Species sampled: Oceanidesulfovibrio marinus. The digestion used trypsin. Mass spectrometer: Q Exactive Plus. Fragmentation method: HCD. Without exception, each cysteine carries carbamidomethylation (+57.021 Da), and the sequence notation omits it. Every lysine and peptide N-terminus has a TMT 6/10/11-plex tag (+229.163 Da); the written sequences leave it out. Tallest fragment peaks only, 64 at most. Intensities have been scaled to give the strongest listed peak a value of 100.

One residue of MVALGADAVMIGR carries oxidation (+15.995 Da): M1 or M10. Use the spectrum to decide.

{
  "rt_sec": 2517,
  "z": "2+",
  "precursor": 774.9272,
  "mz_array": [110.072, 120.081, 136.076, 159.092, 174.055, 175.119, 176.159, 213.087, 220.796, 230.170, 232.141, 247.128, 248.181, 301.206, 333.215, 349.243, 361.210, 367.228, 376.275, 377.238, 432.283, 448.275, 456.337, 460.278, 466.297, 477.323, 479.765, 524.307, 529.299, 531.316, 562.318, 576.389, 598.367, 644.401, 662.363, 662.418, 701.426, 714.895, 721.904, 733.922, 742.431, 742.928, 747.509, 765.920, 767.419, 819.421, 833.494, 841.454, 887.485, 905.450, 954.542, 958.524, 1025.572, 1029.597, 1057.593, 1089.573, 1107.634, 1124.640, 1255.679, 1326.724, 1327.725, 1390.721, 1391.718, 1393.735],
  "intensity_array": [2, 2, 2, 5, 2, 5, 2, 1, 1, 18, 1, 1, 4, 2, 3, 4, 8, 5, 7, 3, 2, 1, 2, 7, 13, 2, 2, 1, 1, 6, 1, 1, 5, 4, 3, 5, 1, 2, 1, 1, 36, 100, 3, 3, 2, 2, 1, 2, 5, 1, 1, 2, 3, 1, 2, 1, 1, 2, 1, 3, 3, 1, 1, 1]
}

Supporting ion data: b1 at 361.210, b2 at 460.278 and b3 at 531.316. Fit: M10, not M1. The modification is on M10: MVALGADAVM[+15.9949]IGR.

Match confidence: secure, 99%
Annotation: 175.119 (y1), 230.170 (tag ion), 232.141 (y2), 333.215 (a1), 361.210 (b1), 432.283 (a2), 460.278 (b2), 531.316 (b3), 598.367 (y6-CH4SO), 644.401 (b4), 662.363 (y6), 701.426 (b5), 742.928 (p-CH4SO++), 765.920 (p-H2O++), 841.454 (y9-CH4SO), 887.485 (b7), 905.450 (y9), 954.542 (y10-CH4SO), 958.524 (b8), 1025.572 (y11-CH4SO), 1029.597 (a9), 1057.593 (b9), 1089.573 (y11), 1124.640 (y12-CH4SO)